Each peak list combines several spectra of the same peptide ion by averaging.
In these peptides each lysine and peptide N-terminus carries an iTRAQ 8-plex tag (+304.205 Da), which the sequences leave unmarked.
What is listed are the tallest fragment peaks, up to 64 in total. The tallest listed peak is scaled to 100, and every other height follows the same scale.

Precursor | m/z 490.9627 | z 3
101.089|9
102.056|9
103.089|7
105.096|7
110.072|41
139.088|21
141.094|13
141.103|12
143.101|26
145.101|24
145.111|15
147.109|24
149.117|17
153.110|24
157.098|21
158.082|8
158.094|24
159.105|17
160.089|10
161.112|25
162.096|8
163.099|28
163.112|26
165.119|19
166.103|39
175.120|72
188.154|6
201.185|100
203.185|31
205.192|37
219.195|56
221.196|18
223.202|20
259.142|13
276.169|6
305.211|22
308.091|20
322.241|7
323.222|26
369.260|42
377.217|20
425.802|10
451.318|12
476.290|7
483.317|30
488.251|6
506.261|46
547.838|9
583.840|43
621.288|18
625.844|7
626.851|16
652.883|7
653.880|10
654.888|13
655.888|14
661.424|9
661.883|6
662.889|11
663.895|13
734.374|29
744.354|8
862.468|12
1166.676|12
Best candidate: KLDETTR 0.99
Mods: only the fixed ones; Molecular formula: C49[13C]14H111N17[15N]2O20; Monoisotopic mass: 1469.8663 Da; Share of listed intensity explained: 27%; Protein: Protein YffB (yffB, P24178); Taxon: Escherichia coli; Order not fixed by the main ion series: none
Explained peaks: 102.056 -> immonium E | 158.094 -> y1-NH3 | 175.120 -> y1 | 259.142 -> y2-NH3 | 276.169 -> y2 | 305.211 -> tag ion | 369.260 -> b1++ | 377.217 -> y3 | 425.802 -> b2++ | 483.317 -> b3++ | 488.251 -> y4-H2O | 506.261 -> y4 | 547.838 -> b4++ | 621.288 -> y5 | 734.374 -> y6

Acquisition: The sample originates from Escherichia coli. Fragmentation by HCD.